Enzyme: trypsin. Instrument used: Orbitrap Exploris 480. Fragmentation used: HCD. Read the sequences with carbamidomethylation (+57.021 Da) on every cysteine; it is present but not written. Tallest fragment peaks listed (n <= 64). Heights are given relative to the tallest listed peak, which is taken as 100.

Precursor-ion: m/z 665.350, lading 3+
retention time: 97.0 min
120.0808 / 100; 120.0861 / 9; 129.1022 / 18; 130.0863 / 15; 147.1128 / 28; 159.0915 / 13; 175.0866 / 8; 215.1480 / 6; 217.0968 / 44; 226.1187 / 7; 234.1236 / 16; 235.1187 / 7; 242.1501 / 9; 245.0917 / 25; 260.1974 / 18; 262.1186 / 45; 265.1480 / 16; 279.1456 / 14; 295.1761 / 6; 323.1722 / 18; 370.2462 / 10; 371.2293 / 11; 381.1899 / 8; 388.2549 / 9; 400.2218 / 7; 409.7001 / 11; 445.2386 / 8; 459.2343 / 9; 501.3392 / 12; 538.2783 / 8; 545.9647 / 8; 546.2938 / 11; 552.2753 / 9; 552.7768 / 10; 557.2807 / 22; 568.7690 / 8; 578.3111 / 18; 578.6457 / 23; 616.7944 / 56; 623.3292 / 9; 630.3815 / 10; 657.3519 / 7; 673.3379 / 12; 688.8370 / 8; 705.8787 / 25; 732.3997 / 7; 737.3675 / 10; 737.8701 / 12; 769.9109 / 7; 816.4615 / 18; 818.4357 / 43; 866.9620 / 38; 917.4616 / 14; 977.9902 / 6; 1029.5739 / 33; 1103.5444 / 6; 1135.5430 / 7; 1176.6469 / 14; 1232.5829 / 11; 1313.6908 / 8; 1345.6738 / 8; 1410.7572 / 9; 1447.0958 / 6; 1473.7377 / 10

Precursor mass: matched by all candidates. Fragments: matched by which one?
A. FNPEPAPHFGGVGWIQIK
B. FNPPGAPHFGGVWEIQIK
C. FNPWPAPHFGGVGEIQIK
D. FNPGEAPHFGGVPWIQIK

B

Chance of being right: 99%
Peak assignments: 120.0808 = imm(F), 129.1022 = y1-H2O, 130.0863 = y1-NH3, 147.1128 = y1, 159.0915 = imm(W), 226.1187 = int. PGA, 234.1236 = a2, 235.1187 = int. PH, 242.1501 = int. IQ, 245.0917 = b2-NH3, 260.1974 = y2, 262.1186 = b2, 323.1722 = int. PPGA, 370.2462 = y3-H2O, 371.2293 = y3-NH3, 388.2549 = y3, 400.2218 = y6-NH3²⁺, 409.7001 = b8²⁺, 501.3392 = y4, 557.2807 = int. PPGAPH, 578.3111 = y16³⁺, 578.6457 = y16³⁺ 13C, 630.3815 = y5, 657.3519 = y11²⁺, 705.8787 = y12²⁺, 732.3997 = y13-H2O²⁺, 769.9109 = y14²⁺, 816.4615 = y6, 818.4357 = y15²⁺, 866.9620 = y16²⁺, 1029.5739 = y9, 1176.6469 = y10, 1313.6908 = y11, 1410.7572 = y12